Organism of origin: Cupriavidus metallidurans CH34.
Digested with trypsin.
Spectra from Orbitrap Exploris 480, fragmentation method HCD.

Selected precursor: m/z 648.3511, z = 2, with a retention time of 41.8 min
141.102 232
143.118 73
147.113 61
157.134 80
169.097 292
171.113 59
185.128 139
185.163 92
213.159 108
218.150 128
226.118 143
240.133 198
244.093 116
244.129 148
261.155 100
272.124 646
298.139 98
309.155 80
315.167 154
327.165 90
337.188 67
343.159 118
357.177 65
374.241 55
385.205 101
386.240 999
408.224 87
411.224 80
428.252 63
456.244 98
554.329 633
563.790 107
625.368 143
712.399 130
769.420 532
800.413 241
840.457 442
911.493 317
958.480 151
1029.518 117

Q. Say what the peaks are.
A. 141.102 AP-CO internal | 147.113 y1 | 157.134 LA-CO internal | 169.097 AP internal | 185.128 LA internal | 185.163 VL-CO internal | 213.159 VL internal | 218.150 y2 | 240.133 APA internal | 244.129 a3 | 272.124 b3 | 327.165 SAPA internal | 337.188 APAP internal | 385.205 b4 | 386.240 y4 | 408.224 PAPAA internal | 428.252 a5 | 456.244 b5 | 554.329 y6 | 625.368 y7 | 712.399 y8 | 769.420 y9 | 840.457 y10 | 911.493 y11

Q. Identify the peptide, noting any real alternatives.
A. GDVLAAGSAPAPAAK, 99%

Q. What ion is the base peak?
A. m/z 386.240 is labelled y4, which refers to the last 4 residues (PAAK), charge 1+.

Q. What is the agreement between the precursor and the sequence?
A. m/z calculated: 648.3513. Resulting error: -0.4 ppm.